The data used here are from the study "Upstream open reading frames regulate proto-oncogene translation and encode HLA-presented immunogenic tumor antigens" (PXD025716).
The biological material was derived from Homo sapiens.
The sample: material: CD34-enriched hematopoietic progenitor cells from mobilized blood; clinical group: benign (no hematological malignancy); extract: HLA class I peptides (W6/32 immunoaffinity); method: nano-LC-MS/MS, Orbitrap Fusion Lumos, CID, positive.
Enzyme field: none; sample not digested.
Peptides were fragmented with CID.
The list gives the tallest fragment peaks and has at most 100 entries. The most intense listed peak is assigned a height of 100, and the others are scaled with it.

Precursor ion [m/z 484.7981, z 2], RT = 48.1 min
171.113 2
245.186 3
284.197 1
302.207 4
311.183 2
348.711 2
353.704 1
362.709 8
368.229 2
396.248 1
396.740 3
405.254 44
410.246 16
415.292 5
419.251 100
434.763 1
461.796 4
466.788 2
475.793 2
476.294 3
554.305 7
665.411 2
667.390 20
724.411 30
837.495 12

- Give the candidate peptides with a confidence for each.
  {"GPRTAALGLL": "99%"}

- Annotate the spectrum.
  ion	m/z
y2+	245.186
y3+	302.207
y4+	415.292
b3+	311.183
b6+	554.305
b7+	667.390
b8+	724.411
b8++	362.709
b9+	837.495
b9++	419.251
y3-H2O+	284.197
b8-H2O++	353.704
b9-H2O++	410.246
prec-H2O++	475.793
int. LG	171.113
prec-H2O++ 13C	476.294